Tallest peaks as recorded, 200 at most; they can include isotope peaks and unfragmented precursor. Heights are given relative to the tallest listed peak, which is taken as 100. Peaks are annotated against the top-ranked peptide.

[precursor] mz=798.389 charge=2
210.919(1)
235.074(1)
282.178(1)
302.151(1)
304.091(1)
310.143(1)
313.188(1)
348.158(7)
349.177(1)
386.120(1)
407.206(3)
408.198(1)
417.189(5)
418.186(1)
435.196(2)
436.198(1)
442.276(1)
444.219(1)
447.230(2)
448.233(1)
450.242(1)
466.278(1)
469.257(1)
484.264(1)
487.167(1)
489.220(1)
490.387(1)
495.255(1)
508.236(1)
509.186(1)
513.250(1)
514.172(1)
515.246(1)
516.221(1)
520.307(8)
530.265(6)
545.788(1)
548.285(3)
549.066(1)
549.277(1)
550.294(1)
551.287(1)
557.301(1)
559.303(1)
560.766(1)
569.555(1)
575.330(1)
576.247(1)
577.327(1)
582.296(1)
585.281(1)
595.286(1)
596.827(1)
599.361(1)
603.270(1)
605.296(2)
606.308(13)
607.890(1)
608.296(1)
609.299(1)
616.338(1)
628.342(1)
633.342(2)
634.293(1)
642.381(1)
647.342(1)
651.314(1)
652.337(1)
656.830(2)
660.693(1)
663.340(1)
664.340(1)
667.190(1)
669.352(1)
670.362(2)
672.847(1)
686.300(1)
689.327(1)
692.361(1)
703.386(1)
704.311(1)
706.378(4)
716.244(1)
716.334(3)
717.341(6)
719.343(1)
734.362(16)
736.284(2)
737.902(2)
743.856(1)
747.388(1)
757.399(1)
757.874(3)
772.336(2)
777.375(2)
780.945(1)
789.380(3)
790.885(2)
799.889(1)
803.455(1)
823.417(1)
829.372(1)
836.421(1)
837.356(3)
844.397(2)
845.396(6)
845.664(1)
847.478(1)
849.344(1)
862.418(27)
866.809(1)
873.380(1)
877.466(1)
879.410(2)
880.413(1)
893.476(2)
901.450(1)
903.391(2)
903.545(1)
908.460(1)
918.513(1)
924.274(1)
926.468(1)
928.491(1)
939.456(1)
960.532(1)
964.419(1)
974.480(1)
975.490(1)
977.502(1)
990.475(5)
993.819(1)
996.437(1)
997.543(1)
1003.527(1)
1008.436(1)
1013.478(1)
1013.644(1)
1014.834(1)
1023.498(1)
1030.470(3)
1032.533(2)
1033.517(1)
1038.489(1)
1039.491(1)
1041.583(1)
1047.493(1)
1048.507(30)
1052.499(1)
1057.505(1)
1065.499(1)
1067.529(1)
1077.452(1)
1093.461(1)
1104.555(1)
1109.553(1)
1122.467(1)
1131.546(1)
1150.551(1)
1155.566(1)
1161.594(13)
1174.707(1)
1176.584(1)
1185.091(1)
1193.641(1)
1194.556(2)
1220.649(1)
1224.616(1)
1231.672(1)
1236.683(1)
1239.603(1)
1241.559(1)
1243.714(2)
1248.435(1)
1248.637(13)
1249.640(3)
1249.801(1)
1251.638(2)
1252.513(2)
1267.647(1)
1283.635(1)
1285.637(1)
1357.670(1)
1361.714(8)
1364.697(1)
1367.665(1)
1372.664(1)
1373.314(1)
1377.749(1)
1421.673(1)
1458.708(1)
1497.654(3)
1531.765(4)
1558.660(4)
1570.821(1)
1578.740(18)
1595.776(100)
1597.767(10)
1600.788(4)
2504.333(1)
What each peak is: 549.277 is y4+, 606.308 is y5+, 1048.507 is y8+, 1161.594 is y9+, 1248.637 is y10+, 1361.714 is y11+, 235.074 is b2+, 348.158 is b3+, 435.196 is b4+, 548.285 is b5+, 734.362 is b6+, 862.418 is b7+, 990.475 is b8+, 1047.493 is b9+, 1421.673 is b12+, 717.341 is y6-NH3+, 672.847 is y11-NH3++, 417.189 is b4-H2O+, 530.265 is b5-H2O+, 670.362 is b6-CH4SO+, 844.397 is b7-H2O+, 845.396 is b7-NH3+, 1030.470 is b9-NH3+, 1357.670 is b12-CH4SO+, 789.380 is prec-H2O++, 1595.776 is prec+, 436.198 is b4+ isotope, 1249.640 is y10+ isotope
Proposed sequence: M[+15.9949]SLSLWQQGTC[+71.0371]VR (confidence 0.70); else anything else (confidence 0.30)
Precursor neutral mass: 1594.763 Da

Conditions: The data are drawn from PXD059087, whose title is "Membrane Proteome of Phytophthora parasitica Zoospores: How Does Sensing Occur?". Sample from Phytophthora nicotianae. The sample: material: zoospore flagella membrane fraction; time: zoospore stage; medium: V8 liquid medium, then 2% water agar for 7 days, zoospores released in water; extract: membrane-enriched (Mem-PER), SDS-PAGE gel band in-gel tryptic digest. Proteins were cut into peptides with trypsin. For these measurements the instrument was timsTOF Pro.